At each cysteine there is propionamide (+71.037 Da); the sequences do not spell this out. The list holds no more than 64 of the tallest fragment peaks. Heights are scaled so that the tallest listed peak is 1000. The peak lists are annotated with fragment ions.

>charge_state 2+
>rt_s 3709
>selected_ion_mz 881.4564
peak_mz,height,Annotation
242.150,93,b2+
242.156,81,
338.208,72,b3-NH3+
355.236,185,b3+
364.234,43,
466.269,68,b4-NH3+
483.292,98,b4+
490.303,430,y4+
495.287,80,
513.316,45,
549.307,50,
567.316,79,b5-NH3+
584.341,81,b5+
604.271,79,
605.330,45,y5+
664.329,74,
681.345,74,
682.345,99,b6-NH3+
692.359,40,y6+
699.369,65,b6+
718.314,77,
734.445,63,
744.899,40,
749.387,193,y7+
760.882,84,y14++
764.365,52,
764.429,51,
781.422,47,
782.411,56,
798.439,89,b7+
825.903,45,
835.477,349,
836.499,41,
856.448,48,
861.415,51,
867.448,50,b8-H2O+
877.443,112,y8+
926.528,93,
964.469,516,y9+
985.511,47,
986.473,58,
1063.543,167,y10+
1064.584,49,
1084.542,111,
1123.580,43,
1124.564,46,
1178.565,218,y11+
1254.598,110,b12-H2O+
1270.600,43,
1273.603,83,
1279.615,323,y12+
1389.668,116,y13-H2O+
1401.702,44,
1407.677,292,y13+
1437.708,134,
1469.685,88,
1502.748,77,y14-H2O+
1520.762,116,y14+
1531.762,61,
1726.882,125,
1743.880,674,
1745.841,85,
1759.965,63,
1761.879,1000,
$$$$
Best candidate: QLLQTDVSQGSDPFVK
Chance of being right: 0.99
Not ruled out: none in contention
Molecular formula: C77H124N20O27 | Monoisotopic mass: 1760.8945 Da | Precursor mass error: +2.1 ppm | Protein's organism: Homo sapiens | Neutral mass: 1760.898 Da

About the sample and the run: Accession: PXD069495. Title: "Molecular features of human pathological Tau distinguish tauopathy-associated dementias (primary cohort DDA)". Material from Homo sapiens was analysed. Sample conditions: material: cerebral cortex; clinical group: chronic traumatic encephalopathy; extract: sarkosyl-insoluble fraction. The proteins had been digested by trypsin. Mass spectrometer: timsTOF Pro.